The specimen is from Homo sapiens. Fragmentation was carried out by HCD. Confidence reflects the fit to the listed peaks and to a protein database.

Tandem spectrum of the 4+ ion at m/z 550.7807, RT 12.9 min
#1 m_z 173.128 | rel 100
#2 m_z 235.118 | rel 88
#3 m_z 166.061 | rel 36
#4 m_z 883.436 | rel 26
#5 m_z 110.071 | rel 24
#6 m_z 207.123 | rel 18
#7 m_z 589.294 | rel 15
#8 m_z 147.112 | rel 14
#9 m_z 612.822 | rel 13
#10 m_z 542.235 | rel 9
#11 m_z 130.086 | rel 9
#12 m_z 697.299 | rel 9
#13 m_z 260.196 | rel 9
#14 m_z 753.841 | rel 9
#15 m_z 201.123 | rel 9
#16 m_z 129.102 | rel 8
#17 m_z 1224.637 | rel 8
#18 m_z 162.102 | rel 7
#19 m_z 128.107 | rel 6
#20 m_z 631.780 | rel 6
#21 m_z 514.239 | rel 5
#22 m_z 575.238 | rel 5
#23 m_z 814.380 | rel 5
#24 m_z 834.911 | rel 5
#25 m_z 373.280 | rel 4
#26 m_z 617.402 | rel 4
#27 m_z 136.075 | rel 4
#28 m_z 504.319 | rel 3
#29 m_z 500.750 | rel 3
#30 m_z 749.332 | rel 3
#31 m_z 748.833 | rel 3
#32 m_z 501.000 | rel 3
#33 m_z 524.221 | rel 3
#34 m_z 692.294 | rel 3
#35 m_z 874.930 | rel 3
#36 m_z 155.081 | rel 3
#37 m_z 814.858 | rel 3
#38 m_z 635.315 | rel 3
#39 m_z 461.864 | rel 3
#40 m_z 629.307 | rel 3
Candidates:
  SIPHPGYSHPGHSNDLMLIK (more likely than not, 80%)
  SIPHPGYSHPGHSNN(deam)LMLIK (less likely, 5%)
  anything else (less likely, 15%)
Neutral mass: 2199.094 Da
Explained peaks, taking the likeliest candidate: 173.128 -> a2; 235.118 -> internal PH; 883.436 -> y16++; 110.071 -> H immonium; 207.123 -> internal PH-CO; 589.294 -> y16+++; 147.112 -> y1; 612.822 -> y11++; 542.235 -> internal PGYSH; 130.086 -> y1-NH3; 260.196 -> y2; 201.123 -> b2; 129.102 -> y1-H2O; 1224.637 -> y11; 834.911 -> y15++; 373.280 -> y3; 617.402 -> y5; 136.075 -> Y immonium; 504.319 -> y4; 500.750 -> y18++++; 501.000 -> y18++++ iso1; 874.930 -> y16-NH3++; 155.081 -> internal PG